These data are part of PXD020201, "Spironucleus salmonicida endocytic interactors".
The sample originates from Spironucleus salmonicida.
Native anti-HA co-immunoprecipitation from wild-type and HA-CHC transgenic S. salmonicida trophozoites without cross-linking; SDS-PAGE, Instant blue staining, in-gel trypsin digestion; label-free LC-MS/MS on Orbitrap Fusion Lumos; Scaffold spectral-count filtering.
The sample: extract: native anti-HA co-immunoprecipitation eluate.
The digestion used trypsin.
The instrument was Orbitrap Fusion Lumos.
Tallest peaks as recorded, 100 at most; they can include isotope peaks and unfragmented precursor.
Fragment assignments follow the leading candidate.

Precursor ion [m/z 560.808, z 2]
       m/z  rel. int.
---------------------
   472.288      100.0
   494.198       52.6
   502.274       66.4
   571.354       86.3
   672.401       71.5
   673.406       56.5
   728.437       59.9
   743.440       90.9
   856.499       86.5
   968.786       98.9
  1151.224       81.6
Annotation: 502.274 y4, 728.437 y6 +LI, 856.499 y7 +Q
Sequence: YTQLINNVR, probability 90%
Mods: none
Intensity explained: 25%
Cleavages seen: 3 of 8
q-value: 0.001
From protein: Uncharacterized protein (SS50377_10924, V6LX59)
Position in protein: 59-67
Species: Spironucleus salmonicida
Neutral mass: 1119.601 Da